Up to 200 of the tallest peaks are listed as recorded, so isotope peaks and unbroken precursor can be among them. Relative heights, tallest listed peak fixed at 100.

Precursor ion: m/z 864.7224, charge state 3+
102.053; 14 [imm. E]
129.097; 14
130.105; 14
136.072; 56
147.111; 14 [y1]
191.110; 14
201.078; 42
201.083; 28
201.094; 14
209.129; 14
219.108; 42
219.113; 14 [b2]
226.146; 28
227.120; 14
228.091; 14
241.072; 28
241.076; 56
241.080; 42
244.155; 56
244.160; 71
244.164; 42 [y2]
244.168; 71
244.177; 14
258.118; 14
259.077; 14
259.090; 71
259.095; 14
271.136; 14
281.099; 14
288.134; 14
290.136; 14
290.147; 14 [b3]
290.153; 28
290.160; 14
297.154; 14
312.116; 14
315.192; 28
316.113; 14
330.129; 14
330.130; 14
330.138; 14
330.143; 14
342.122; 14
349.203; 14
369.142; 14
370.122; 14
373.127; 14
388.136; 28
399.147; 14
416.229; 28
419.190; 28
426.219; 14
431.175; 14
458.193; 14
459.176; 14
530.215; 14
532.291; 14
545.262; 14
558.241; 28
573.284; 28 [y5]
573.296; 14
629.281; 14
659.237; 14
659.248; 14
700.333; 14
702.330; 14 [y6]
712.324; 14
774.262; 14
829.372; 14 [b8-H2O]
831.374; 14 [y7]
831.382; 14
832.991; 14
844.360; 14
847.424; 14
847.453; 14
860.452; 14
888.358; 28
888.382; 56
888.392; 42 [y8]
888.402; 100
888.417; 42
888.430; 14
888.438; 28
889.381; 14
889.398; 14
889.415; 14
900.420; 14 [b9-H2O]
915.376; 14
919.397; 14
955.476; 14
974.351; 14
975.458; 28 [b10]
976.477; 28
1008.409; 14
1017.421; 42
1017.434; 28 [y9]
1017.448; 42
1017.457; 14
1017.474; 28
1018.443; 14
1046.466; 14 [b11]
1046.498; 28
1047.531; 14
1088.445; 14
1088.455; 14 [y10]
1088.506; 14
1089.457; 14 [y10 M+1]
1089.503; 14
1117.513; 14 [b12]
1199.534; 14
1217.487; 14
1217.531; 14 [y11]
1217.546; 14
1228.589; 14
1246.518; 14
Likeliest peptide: FAALEEDAAGAAEEEAEGEEEEAPK
Estimated confidence: 0.90
Calculated mass: 2591.1035 Da
Precursor error: +16.1 ppm
Share of listed intensity explained: 14%
Bonds covered: 14 of 24
Source protein: Eukaryotic translation initiation factor 5B (CHLRE_02g078100v5, A0A2K3E0D8)
Species: Chlamydomonas reinhardtii
Observed mass: 2591.145 Da
Termini: one end was not made by the enzyme
Order not shown by the fragments: F1-A2, L4-G10, E21-A23

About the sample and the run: Species of origin: Chlamydomonas reinhardtii. Proteolytic enzyme: trypsin. Acquired on TripleTOF 5600.